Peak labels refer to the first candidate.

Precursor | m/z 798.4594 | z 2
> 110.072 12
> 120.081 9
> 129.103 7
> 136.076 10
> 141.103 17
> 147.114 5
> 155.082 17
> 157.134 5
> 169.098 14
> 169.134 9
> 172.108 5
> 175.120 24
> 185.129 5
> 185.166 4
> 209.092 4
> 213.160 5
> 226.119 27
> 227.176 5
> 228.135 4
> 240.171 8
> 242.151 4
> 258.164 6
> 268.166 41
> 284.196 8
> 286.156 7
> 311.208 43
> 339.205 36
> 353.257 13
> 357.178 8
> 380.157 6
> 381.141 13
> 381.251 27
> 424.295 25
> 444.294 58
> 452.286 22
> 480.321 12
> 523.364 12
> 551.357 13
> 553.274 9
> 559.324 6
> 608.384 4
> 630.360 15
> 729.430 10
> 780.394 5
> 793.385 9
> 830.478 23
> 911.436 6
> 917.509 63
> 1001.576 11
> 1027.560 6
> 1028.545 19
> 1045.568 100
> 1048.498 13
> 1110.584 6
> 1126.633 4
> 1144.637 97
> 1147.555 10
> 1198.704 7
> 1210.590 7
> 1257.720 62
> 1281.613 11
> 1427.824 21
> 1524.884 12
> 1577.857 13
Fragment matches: y1 at 175.120, y4 at 444.294, y5 at 559.324, y6 at 630.360, y7 at 729.430, y8 at 830.478, y9 at 917.509, y10 at 1045.568, y11 at 1144.637, y12 at 1257.720, y14 at 1427.824, y15 at 1524.884, b2 at 169.098, b3 at 226.119, b4 at 339.205, b5 at 452.286, b6 at 551.357, y10-H2O at 1027.560, y10-NH3 at 1028.545, y11-H2O at 1126.633, a2 at 141.103, a4 at 311.208, a5 at 424.295, a6 at 523.364, PG internal at 155.082, LV-CO internal at 185.166, LV internal at 213.160, LL internal at 227.176, VQ internal at 228.135, PGL internal at 268.166, GLL internal at 284.196, ADGL internal at 357.178, PGLL internal at 381.251, PGLLV internal at 480.321
What it could be:
1. APGLLVQSTVADGLVR, probability 99%
Modified residues: none
Theoretical neutral mass: 1594.9043 Da
Precursor error: -0.0 ppm
Matched intensity: 78%
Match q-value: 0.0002
Source protein: DUF2264 domain-containing protein (SRIMR7_22635, A0ABY3Z3V7)
Residues: 398-413

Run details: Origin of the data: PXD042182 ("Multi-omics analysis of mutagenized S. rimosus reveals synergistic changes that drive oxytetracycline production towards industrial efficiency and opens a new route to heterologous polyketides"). Organism of origin: Streptomyces rimosus subsp. rimosus. Digestion protease: trypsin. The peptides were measured on Q Exactive HF. Fragment m/z values are singly charged equivalents where a charge could be assigned, and as recorded otherwise.